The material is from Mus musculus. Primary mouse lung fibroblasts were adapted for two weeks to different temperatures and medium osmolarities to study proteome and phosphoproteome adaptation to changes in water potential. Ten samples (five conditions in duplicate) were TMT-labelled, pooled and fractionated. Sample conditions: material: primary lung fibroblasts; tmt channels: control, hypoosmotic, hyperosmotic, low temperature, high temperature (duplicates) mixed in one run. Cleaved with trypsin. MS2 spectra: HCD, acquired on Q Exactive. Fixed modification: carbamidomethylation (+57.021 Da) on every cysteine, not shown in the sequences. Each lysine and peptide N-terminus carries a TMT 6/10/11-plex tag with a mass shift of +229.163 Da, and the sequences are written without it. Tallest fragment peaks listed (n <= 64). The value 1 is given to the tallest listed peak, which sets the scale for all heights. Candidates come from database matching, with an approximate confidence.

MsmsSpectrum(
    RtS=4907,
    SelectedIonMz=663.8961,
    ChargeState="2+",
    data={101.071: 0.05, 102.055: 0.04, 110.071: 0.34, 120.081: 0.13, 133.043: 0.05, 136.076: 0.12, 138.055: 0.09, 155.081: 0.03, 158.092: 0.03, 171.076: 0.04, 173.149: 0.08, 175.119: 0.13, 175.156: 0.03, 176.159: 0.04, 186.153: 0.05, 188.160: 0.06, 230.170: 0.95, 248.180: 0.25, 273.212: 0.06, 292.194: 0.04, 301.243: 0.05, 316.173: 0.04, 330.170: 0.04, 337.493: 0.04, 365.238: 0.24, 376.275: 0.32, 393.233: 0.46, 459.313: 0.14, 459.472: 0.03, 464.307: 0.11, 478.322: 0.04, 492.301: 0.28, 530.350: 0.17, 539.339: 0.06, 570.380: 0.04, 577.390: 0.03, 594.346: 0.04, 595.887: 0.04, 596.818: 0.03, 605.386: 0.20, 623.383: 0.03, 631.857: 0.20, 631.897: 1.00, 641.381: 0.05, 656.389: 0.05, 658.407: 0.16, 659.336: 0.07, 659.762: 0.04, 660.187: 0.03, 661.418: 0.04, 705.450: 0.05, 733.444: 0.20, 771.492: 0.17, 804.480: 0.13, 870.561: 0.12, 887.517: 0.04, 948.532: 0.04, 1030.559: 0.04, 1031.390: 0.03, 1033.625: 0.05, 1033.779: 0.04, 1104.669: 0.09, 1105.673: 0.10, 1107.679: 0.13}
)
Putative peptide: YVLQAM(ox)K
Estimated probability: 0.99
PTMs: oxidation on M6
Chemical formula: C55[13C]8H105N11[15N]2O15S
Calculated monoisotopic mass: 1325.7783 Da
Intensity explained: 63%
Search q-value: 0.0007
From protein: Mitochondrial import inner membrane translocase subunit TIM14 (Dnajc19, Q9CQV7)
Residues whose order the peaks leave open: none
Assignments:
mz,ion
631.897,precursor-CH4SO^2
230.170,whole tag
393.233,b1
376.275,y1
492.301,b2
365.238,a1
733.444,b4
605.386,b3
530.350,y3-CH4SO
771.492,y5-CH4SO
658.407,y4-CH4SO
459.313,y2-CH4SO
804.480,b5
136.076,Imm-Y
870.561,y6-CH4SO
464.307,a2
705.450,a4
101.071,Imm-Q
887.517,b6-CH4SO
594.346,y3
577.390,a3